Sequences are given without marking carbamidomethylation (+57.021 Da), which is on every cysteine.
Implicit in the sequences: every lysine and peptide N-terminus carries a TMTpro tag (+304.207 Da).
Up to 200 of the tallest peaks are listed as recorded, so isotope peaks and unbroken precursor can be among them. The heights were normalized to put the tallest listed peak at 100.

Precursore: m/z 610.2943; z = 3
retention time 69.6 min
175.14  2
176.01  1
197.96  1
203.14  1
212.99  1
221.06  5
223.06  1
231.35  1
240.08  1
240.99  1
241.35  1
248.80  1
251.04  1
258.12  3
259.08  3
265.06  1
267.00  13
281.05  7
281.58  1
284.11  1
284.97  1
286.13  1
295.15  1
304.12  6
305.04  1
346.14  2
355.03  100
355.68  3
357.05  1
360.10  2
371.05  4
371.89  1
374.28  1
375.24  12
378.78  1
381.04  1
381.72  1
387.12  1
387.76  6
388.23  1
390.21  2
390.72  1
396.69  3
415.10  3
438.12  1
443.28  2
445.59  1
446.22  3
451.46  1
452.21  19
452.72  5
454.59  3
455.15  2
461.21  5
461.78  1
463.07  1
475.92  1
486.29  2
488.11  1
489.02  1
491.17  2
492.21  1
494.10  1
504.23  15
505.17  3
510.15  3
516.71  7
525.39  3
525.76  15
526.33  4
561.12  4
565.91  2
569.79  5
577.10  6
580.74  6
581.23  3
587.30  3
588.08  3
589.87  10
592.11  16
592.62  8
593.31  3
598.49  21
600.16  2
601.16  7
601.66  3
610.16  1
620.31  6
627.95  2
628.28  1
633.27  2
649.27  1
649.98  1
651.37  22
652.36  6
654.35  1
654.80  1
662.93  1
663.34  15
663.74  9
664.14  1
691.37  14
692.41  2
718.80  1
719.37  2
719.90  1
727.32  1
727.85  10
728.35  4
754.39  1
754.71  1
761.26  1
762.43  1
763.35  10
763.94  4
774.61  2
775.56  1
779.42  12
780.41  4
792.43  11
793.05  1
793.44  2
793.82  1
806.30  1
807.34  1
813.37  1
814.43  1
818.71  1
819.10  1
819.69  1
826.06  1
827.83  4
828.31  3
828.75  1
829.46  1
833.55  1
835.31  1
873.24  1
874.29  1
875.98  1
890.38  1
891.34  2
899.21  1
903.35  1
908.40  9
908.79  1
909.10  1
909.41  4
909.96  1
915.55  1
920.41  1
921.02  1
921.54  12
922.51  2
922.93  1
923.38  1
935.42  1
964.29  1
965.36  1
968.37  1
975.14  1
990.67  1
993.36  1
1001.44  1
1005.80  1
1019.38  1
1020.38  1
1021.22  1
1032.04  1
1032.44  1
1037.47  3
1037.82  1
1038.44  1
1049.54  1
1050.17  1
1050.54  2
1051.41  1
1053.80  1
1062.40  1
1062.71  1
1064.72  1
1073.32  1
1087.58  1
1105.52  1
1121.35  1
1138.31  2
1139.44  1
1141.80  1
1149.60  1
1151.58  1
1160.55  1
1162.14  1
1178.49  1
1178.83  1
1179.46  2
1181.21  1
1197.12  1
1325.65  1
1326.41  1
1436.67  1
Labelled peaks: y_2 at 304.12, y_3 at 375.24, y_4 at 504.23, y_5 at 651.37, y_6 at 779.42, y_6 2+ at 390.21, y_7 at 908.40, y_8 at 1037.47, y_9 2+ at 569.79, b_2 at 620.31, b_3 at 691.37, b_4 at 792.43, b_5 at 921.54, b_6 2+ at 525.76, b_7 2+ at 589.87, b_8 2+ at 663.74, b_9 2+ at 727.85, b_10 2+ at 763.35, b_11 2+ at 827.83, y_4 isotope at 505.17, y_5 isotope at 652.36, b_3 isotope at 692.41, y_6 isotope at 780.41, b_5 isotope at 922.51
Call: WEATEEQFEAER (99%)
Mods: only the fixed ones
Molecular formula: C74[13C]7H118N18[15N]2O28
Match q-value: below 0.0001
From protein: Uncharacterized protein (KY5_0409c, A0A291Q1P1)
Residues: 53-64
Protein's organism: Streptomyces formicae
Precursor neutral mass: 1827.861 Da

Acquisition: Origin (species): Streptomyces formicae. Recorded for this sample: material: whole-cell biomass; medium: SFM agar; time: 5 days growth. The protease here was trypsin. The instrument in this experiment was Orbitrap Eclipse; ions were fragmented by CID. Low-resolution MS/MS; allow 0.5 m/z on fragment masses.